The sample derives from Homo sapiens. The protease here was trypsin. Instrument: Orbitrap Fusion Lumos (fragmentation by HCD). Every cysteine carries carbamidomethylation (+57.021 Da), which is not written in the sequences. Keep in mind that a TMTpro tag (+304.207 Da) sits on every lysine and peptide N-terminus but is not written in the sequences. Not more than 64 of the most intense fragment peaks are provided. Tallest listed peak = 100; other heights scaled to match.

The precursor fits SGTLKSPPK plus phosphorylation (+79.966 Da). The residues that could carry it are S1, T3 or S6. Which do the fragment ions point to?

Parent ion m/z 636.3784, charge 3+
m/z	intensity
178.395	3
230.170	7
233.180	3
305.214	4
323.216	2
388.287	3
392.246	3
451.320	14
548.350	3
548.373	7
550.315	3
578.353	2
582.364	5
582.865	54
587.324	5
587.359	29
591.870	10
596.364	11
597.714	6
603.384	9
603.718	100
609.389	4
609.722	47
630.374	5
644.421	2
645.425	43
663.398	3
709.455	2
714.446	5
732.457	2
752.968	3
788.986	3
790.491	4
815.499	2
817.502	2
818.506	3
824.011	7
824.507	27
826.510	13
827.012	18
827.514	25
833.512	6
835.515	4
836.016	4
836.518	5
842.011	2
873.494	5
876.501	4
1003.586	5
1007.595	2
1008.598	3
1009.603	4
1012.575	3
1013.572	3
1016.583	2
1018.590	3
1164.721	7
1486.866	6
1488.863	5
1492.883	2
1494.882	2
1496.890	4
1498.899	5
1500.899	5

On the basis of b5++ at 548.350, b3 at 550.315 and b4 at 663.398, the site that fits is S6, not T3. Checked against b5++ at 548.350, b3 at 550.315 and b4 at 663.398: S6 fits, no fit for S1. The modified site is S6, giving SGTLKS(+79.97)PPK.

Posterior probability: 99%
What each peak is:
- cleaved tag, 305.214
- y3++, 323.216
- b1, 392.246
- y1, 451.320
- b5++, 548.350
- y2, 548.373
- b3, 550.315
- b6-H3PO4++, 582.865
- precursor-H3PO4+++, 603.718
- precursor-H2O+++, 630.374
- y3, 645.425
- b4, 663.398
- y8-H3PO4++, 709.455
- y4-H3PO4, 714.446
- b6-H3PO4, 1164.721